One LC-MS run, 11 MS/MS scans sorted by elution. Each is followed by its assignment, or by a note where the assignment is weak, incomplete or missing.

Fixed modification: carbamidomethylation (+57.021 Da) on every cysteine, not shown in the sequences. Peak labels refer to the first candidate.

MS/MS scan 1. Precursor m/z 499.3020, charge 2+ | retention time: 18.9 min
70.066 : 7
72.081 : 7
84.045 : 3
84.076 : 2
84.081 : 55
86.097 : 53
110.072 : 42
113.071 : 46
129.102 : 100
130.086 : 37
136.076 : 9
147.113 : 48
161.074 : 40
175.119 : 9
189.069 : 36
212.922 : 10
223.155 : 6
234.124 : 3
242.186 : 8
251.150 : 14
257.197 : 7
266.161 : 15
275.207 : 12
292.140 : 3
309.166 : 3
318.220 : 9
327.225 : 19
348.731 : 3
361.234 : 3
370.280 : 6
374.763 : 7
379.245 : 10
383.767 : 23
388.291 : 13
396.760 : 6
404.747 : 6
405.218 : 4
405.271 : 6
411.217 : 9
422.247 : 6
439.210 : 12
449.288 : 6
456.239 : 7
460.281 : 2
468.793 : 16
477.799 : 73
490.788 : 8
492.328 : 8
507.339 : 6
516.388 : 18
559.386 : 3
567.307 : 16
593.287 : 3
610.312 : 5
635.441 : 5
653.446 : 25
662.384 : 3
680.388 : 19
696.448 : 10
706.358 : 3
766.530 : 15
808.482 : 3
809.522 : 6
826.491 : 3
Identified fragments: 147.113 (y1), 275.207 (y2), 388.291 (y3), 516.388 (y4), 653.446 (y5), 327.225 (y5(2+)), 766.530 (y6), 383.767 (y6(2+)), 449.288 (y7(2+)), 610.312 (b5), 129.102 (y1-H2O), 130.086 (y1-NH3), 257.197 (y2-H2O), 370.280 (y3-H2O), 593.287 (b5-NH3), 490.788 (precursor-NH3(2+)), 379.245 (int LHK), 492.328 (int LHKL), 507.339 (int HKLK), 84.081 (immonium K-NH3), 86.097 (immonium L/I), 110.072 (immonium H)
First choice: [Carbamyl]-GMLHKLKK (0.70)

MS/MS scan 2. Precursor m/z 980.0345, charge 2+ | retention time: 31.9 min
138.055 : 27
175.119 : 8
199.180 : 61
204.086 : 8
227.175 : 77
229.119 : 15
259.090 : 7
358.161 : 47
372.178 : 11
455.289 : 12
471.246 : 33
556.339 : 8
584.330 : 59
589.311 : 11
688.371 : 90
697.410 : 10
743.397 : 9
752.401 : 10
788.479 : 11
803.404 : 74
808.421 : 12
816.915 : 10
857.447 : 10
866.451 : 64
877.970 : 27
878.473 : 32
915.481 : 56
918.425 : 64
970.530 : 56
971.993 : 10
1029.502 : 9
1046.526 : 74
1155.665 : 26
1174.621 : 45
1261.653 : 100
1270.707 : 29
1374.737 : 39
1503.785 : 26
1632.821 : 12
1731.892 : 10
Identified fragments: 175.119 (y1), 1261.653 (y9), 1374.737 (y10), 229.119 (b2), 471.246 (b4), 584.330 (b5), 697.410 (b6), 857.447 (b7), 970.530 (b8), 556.339 (a5), 372.178 (int ELE)
First choice: VELELLCLRSWDRLR isolated at M+1 (0.98)
Formula: C86H144N26O24S
Share of listed intensity explained: 27%
Bonds covered: 7 of 14
Order not shown by the fragments: V1-E2, L3-E4, R9-L14

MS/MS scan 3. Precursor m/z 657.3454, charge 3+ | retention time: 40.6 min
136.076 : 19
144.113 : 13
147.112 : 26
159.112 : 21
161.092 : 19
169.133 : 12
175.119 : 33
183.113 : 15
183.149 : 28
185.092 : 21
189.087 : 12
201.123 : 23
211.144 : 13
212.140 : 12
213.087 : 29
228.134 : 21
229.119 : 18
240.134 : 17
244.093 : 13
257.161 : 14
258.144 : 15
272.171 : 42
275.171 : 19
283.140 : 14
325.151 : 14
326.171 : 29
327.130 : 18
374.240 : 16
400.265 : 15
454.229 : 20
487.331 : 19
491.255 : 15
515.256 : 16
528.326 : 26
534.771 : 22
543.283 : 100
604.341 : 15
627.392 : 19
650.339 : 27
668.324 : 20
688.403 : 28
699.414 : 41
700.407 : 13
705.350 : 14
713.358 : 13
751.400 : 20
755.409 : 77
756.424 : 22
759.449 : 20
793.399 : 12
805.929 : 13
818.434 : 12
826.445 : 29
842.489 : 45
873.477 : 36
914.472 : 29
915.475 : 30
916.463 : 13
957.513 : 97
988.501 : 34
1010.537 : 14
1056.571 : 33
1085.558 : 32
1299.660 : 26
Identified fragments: 175.119 (y1), 272.171 (y2), 400.265 (y3), 528.326 (y4), 627.392 (y5), 842.489 (y8), 957.513 (y9), 1056.571 (y10), 1299.660 (y12), 650.339 (y12(2+)), 755.409 (y14(2+)), 805.929 (y15(2+)), 189.087 (b2), 914.472 (b8), 713.358 (b14-NH3(2+)), 161.092 (a2), 228.134 (int GAV), 326.171 (int PLD), 454.229 (int PLDQ), 668.324 (int PLDQVD), 915.475 (b8 M+1)
First choice: TSK[Carbamyl]TPLDQVDSGAVQKPR (0.90)
Formula: C82H140N26O30
Share of listed intensity explained: 41%
Bonds covered: 12 of 17
Order not shown by the fragments: T1-S2, P5-L6, D7-Q8, S11-A13

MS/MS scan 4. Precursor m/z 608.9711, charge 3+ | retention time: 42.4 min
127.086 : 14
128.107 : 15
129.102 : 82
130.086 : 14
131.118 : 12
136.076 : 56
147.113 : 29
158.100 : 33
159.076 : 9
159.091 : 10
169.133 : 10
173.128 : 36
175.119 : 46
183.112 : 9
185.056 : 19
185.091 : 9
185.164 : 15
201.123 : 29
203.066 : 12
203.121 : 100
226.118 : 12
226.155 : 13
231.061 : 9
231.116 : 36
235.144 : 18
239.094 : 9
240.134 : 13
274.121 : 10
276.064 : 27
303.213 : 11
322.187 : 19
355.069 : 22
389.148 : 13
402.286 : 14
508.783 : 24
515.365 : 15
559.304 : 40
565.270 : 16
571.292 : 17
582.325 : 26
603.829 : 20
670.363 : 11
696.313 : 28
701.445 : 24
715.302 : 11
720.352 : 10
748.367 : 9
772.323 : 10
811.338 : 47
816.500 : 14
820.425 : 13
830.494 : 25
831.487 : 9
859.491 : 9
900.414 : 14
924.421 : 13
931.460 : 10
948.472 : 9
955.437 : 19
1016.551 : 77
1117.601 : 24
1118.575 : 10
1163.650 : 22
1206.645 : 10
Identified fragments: 147.113 (y1), 859.491 (y7), 1206.645 (y10), 603.829 (y10(2+)), 231.116 (b2), 129.102 (y1-H2O), 130.086 (y1-NH3), 322.187 (y5-NH3(2+)), 203.121 (a2), 389.148 (int ICD), 136.076 (immonium Y)
First choice: MVICDPSYAQDKVK[Carbamyl]K (0.20) / MVICDPSYAQDK[Carbamyl]VKK (0.15)
The fragments leave the site open.

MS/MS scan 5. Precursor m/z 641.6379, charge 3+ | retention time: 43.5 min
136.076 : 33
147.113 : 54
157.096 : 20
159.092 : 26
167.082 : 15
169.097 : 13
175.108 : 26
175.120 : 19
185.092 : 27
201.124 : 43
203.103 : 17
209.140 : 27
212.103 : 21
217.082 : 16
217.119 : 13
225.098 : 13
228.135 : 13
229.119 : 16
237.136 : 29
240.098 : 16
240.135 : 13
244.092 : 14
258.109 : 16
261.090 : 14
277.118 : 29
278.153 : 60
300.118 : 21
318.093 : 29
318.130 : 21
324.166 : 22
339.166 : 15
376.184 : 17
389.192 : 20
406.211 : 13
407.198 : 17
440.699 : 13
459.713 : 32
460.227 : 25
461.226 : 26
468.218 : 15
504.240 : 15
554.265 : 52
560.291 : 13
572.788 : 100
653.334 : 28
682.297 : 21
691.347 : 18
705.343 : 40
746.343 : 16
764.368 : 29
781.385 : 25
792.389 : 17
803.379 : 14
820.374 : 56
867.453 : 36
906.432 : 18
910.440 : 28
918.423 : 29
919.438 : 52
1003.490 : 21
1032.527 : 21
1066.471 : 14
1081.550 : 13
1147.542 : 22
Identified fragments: 147.113 (y1), 406.211 (y3), 691.347 (y6), 792.389 (y7), 906.432 (y8), 1003.490 (y9), 237.136 (b2), 324.166 (b3), 461.226 (b4), 560.291 (b5), 918.423 (b8), 459.713 (b8(2+)), 209.140 (a2), 159.092 (immonium W)
First choice: HVSHVGWDPNTGLDMQK isolated at M+2 (0.98)
Formula: C83H125N25O26S
Share of listed intensity explained: 22%
Bonds covered: 10 of 16
Order not shown by the fragments: H1-V2, G6-D8, G12-D14, M15-Q16

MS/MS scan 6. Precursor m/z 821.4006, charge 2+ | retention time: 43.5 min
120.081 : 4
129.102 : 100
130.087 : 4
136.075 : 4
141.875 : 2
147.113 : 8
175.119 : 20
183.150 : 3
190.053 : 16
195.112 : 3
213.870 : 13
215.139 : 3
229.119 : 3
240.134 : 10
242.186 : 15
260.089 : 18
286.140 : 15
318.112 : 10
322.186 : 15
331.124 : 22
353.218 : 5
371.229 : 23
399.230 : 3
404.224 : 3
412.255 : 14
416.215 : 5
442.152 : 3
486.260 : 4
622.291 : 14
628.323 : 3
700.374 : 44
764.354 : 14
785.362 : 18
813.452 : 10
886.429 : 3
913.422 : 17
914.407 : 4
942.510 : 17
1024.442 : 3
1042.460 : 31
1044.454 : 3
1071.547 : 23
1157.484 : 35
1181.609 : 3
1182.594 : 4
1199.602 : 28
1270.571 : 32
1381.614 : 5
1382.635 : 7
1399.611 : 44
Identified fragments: 175.119 (y1), 322.186 (y2), 622.291 (y5), 785.362 (y6), 913.422 (y7), 1042.460 (y8), 1157.484 (y9), 1270.571 (y10), 1399.611 (y11), 764.354 (y12(2+)), 242.186 (b2), 371.229 (b3), 1024.442 (y8-H2O), 1381.614 (y11-H2O), 353.218 (b3-H2O), 229.119 (int LD), 120.081 (immonium F), 136.075 (immonium Y)
First choice: IKELDEQYGNEFR isolated at M+1 (0.99)
Formula: C72H109N19O25
Share of listed intensity explained: 42%
Bonds covered: 10 of 12
Order not shown by the fragments: G9-E11

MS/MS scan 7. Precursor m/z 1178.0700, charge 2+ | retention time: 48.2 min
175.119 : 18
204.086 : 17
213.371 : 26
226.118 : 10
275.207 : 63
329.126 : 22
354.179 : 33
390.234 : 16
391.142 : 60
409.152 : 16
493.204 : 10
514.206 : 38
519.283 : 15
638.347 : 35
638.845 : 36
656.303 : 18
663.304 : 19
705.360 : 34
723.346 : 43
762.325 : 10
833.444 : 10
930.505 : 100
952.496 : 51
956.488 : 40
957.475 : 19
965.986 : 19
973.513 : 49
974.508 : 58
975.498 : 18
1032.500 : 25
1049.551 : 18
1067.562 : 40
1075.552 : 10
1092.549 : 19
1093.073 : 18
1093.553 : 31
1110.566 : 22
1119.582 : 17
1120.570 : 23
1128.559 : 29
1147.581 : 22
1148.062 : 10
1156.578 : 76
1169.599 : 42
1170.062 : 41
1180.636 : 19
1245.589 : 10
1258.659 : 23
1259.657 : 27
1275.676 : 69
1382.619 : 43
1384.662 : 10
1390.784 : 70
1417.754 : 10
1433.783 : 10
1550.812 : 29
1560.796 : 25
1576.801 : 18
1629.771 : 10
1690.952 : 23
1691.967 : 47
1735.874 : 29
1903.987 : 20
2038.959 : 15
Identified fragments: nothing assigned
First choice: no reliable match

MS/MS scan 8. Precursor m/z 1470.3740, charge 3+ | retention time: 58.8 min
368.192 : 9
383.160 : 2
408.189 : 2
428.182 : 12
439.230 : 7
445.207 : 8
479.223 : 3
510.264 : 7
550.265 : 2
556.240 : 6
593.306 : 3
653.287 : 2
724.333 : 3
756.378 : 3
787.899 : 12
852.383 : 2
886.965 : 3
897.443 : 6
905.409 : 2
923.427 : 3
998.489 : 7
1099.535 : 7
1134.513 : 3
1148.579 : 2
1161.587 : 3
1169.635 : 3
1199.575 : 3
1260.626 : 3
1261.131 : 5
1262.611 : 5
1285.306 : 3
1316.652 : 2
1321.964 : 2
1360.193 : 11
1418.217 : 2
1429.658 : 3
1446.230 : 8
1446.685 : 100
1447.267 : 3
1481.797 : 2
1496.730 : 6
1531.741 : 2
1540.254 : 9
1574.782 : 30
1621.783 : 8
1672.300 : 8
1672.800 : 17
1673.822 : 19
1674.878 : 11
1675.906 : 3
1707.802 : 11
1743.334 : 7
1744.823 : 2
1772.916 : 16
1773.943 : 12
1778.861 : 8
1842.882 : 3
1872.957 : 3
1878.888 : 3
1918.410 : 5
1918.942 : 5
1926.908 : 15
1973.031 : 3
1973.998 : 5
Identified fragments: 897.443 (y8), 998.489 (y9), 1099.535 (y10), 550.265 (y10(2+)), 1262.611 (y11), 1446.685 (y13), 1574.782 (y14), 787.899 (y14(2+)), 1673.822 (y15), 1772.916 (y16), 886.965 (y16(2+)), 1973.031 (y18), 1260.626 (y22(2+)), 1360.193 (y24(2+)), 1446.230 (y26(2+)), 1496.730 (y27(2+)), 1540.254 (y28(2+)), 1621.783 (y29(2+)), 1672.300 (y30(2+)), 1707.802 (y31(2+)), 1743.334 (y32(2+)), 1778.861 (y33(2+)), 1842.882 (y34(2+)), 1926.908 (y36(2+)), 428.182 (b3), 556.240 (b4), 653.287 (b5), 724.333 (b6), 852.383 (b7), 923.427 (b8), 1429.658 (y13-NH3), 1531.741 (y28-NH3(2+)), 1918.410 (y36-NH3(2+)), 905.409 (b8-H2O), 368.192 (int PAQA), 439.230 (int PAQAA), 510.264 (int PAQAAA), 1261.131 (y22(2+) M+1), 1672.800 (y30(2+) M+1)
First choice: TYYQPAQAAATYSTGDAQYQQQTVVVKPSYTTGTTYTAQR isolated at M+1 (0.99)
Formula: C194H291N51O67
Share of listed intensity explained: 81%
Bonds covered: 23 of 39
Order not shown by the fragments: T1-Y3, G15-D16, A17-Q18, Y19-Q22, T23-V24, P28-S29, G33-R40

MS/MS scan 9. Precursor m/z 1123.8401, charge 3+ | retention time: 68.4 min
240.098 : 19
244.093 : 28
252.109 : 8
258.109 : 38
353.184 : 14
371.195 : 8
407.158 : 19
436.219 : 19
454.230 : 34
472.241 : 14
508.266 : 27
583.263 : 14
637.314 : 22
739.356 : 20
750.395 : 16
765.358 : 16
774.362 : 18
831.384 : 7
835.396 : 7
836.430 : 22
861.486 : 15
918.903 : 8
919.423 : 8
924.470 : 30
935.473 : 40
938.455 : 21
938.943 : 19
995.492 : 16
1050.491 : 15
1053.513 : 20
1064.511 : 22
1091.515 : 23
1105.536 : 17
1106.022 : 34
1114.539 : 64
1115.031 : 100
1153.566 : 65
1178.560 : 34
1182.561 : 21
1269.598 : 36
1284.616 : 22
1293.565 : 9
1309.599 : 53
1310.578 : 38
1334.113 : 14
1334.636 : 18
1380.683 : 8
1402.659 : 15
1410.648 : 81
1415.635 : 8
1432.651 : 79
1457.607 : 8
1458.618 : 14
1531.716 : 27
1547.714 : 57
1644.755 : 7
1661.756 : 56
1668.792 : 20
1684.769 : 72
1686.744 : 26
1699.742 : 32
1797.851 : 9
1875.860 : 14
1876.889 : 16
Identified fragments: 583.263 (y4), 739.356 (y6), 924.470 (y8), 1053.513 (y9), 1182.561 (y10), 1269.598 (y11), 1432.651 (y12), 1531.716 (y13), 1668.792 (y14), 1797.851 (y15), 244.093 (b2), 407.158 (b3), 1457.607 (b12), 1699.742 (b14), 918.903 (b15(2+)), 454.230 (y8-NH3(2+)), 1415.635 (y12-NH3), 1458.618 (b12 M+1)
First choice: NEYASHNYTTEFIEHVYSEEGKGVFTCR isolated at M+2 (0.90)
Formula: C148H211N39O50S
Share of listed intensity explained: 25%
Bonds covered: 13 of 27
Order not shown by the fragments: N1-E2, A4-F12, G21-K22, G23-V24, F25-R28

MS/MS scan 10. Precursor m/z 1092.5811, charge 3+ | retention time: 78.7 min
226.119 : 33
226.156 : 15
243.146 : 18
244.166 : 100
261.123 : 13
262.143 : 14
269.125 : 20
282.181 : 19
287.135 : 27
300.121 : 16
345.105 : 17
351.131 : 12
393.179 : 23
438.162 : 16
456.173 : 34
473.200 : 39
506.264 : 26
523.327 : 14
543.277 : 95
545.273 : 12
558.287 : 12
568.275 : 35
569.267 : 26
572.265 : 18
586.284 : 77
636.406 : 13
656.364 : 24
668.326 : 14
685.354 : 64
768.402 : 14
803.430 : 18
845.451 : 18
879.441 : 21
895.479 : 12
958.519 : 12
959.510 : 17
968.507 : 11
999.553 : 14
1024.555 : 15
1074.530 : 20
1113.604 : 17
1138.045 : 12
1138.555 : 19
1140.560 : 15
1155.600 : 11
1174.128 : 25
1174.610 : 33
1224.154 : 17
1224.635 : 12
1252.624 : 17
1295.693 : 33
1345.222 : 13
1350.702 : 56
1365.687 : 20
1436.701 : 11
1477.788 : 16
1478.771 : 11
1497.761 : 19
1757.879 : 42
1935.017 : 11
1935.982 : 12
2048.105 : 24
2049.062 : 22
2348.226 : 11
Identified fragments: 244.166 (y2), 543.277 (y5), 656.364 (y6), 803.430 (y7), 999.553 (y9), 1113.604 (y10), 1365.687 (y12), 1295.693 (y23(2+)), 1345.222 (y24(2+)), 345.105 (b3), 473.200 (b4), 586.284 (b5), 685.354 (b6), 226.156 (y2-H2O), 456.173 (b4-NH3), 568.275 (b5-H2O), 668.326 (b6-NH3), 558.287 (a5), 243.146 (int NK), 282.181 (int PIA), 300.121 (int PSD), 523.327 (int PIAIQ), 636.406 (int PIAIQL)
First choice: N[Deamidated]DNKIVPIAIQLFQDKAHDNPVFLPSDPK isolated at M+1 (0.45) / NDN[Deamidated]KIVPIAIQLFQDKAHDNPVFLPSDPK isolated at M+1 (0.45)

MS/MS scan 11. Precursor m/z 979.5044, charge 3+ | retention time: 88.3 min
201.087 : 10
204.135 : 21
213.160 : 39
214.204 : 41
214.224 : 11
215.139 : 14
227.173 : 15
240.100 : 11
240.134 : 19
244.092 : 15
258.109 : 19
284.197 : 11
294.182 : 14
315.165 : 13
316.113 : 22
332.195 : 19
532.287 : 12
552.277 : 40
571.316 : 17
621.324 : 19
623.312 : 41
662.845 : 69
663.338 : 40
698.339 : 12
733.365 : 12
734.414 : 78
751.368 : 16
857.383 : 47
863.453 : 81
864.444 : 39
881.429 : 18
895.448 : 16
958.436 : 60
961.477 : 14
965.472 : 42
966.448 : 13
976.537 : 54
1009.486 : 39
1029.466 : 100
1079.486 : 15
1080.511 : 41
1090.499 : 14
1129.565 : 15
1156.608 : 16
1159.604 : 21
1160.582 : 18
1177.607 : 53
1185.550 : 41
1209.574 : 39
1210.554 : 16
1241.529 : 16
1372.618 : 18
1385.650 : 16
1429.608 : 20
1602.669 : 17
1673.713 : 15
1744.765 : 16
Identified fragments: 204.135 (y2), 332.195 (y3), 552.277 (y5), 623.312 (y6), 857.383 (y8), 958.436 (y9), 1029.466 (y10), 1185.550 (y12), 1385.650 (y14), 1209.574 (y23(2+)), 227.173 (b2), 734.414 (b7), 315.165 (y3-NH3), 965.472 (y10-CH4SO), 240.100 (int AEG-H2O), 258.109 (int AEG), 621.324 (int PPPSEL)
First choice: LIPPPSELIELSNFAEGVATSM[Oxidation]AGYQGK isolated at M+1 (0.85)
Formula: C131H207N31O43S
Share of listed intensity explained: 39%
Bonds covered: 12 of 27
Order not shown by the fragments: S6-E7, L8-F14, A15-E16, G17-V18, S21-M22, G24-Y25, G27-K28

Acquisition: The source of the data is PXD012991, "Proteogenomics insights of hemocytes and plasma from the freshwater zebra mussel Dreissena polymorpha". The sample originates from Dreissena polymorpha. Digestion: trypsin. Run on Q Exactive.